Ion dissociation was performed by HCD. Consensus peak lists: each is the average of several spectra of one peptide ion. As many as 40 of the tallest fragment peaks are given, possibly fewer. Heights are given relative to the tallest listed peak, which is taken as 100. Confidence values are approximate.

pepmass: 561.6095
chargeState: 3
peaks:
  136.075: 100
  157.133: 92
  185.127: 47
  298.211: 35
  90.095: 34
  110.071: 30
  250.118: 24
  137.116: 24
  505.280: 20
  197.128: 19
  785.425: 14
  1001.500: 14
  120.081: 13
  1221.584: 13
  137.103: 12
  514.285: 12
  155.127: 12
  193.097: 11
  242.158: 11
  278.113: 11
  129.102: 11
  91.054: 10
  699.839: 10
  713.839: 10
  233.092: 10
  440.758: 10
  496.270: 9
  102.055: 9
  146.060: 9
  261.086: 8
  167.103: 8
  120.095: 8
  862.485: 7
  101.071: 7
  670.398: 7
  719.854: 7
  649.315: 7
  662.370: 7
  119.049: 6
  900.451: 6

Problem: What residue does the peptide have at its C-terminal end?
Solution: Lysine, symbol K.

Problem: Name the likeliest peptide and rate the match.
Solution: AINYGYTDDR[+10.0083]VYSK[+8.0142]
Certainty: confident, 99%
Runners-up: nothing close

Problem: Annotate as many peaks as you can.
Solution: 155.13 = y1, 242.16 = y2, 670.40 = y5, 785.43 = y6, 900.45 = y7, 1001.50 = y8, 1221.58 = y10, 185.13 = b2, 137.12 = y1-H2O, 157.13 = a2, 250.12 = int. NY-CO, 278.11 = int. NY, 136.08 = immonium Y

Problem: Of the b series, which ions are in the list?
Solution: b2.

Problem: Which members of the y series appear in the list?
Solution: y1, y2, y5, y6, y7, y8 and y10.